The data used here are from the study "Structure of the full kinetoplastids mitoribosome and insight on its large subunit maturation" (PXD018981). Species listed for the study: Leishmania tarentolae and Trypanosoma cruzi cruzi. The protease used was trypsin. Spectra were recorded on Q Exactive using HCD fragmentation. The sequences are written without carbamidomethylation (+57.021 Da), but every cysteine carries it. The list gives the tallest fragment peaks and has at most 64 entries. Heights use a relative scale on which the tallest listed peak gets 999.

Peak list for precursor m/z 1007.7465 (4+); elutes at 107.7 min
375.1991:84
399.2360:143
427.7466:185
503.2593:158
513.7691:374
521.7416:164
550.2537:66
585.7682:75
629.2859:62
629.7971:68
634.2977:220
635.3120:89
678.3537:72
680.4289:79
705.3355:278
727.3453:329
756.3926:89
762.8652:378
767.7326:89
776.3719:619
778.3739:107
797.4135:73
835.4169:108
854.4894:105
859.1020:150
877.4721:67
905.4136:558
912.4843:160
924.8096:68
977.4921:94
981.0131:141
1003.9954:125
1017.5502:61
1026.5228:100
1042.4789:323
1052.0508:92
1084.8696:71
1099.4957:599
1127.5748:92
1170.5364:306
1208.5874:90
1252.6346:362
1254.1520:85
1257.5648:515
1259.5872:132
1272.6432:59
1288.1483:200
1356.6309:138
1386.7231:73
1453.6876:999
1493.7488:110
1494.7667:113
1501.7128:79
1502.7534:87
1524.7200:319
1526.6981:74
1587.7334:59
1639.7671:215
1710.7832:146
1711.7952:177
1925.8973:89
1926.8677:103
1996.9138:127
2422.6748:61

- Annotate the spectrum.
  375.1991: y3 +AER
503.2593: y4 +Q
634.2977: y5 +M
705.3355: y6 +A
776.3719: y7 +A
905.4136: y8 +E
1042.4789: y9 +H
521.7416: y9++
1099.4957: y10 +G
550.2537: y10++
1170.5364: y11 +A
585.7682: y11++
1257.5648: y12 +S
629.2859: y12++
1356.6309: y13 +V
1453.6876: y14 +P
727.3453: y14++
1524.7200: y15 +A
762.8652: y15++
1639.7671: y16 +D
1710.7832: y17 +A
1925.8973: y19 +SQ
1996.9138: y20 +A
1501.7128: y30++
1587.7334: y32++ +GD
399.2360: b3 +RLE
854.4894: b7
427.7466: b7++
1026.5228: b9 +GD
513.7691: b9++
1127.5748: b10 +T
756.3926: b14++
912.4843: b17++ +LQA
981.0131: b18++ +H
1052.0508: b20++ +AA
1252.6346: b24++
835.4169: b24+++
1288.1483: b25++ +A
859.1020: b25+++
1493.7488: b30++
1084.8696: b32+++ +HE
1494.7667: b14-NH3
1711.7952: y17 13C

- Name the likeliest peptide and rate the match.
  {"RLEAIRDGDTAALELQAHAASQADAPVSAGHEAAMQAER": "high"}

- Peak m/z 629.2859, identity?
  m/z 629.2859 = y12++; the last 12 residues (SAGHEAAMQAER), charge 2+.

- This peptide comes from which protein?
  Kinteoplast poly(A) polymerase complex 1 subunit (LtaPh_3228700, A0A640KPE5, Leishmania tarentolae), residues 457 to 495.

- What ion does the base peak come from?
  The ion y14 accounts for m/z 1453.6876: the last 14 residues (PVSAGHEAAMQAER), charge 1+.

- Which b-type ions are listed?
  b3, b7, b9, b10, b14, b17, b18, b20, b24, b25, b30 and b32.